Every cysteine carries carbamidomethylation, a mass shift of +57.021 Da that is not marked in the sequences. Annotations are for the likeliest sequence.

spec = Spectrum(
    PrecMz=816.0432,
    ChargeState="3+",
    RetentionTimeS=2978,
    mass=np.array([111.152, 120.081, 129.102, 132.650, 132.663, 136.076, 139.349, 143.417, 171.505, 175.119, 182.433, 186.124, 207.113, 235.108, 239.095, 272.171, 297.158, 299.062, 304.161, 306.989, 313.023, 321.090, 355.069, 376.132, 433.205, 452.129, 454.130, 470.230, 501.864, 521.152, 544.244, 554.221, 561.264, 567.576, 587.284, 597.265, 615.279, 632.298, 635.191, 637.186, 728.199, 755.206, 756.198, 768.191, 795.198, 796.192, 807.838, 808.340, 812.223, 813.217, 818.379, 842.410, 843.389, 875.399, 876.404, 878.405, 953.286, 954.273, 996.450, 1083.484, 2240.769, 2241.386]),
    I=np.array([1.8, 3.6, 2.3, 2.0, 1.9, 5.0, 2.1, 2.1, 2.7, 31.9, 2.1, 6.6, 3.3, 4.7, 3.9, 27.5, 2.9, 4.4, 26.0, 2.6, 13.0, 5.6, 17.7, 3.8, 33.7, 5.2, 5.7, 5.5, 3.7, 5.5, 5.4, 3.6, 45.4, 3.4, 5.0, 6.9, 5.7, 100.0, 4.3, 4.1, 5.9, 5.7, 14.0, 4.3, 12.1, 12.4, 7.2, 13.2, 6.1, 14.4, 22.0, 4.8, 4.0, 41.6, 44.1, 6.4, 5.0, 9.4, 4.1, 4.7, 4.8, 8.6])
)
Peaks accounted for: y1 (175.119), y2 (304.161), y4 (561.264), y5 (632.298), y6 (818.379), y7 (875.399), y5-NH3 (615.279), imm(F) (120.081), y7 M+1 (876.404)
Candidate: CQ[Deamidated]LHLWDQWFRGWAEQER
Conf.: 55%
Other candidates: CQLHLWDQ[Deamidated]WFRGWAEQER (30%)
The site of the modification is ambiguous.

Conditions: The sample material stems from Homo sapiens. Fragmentation = HCD.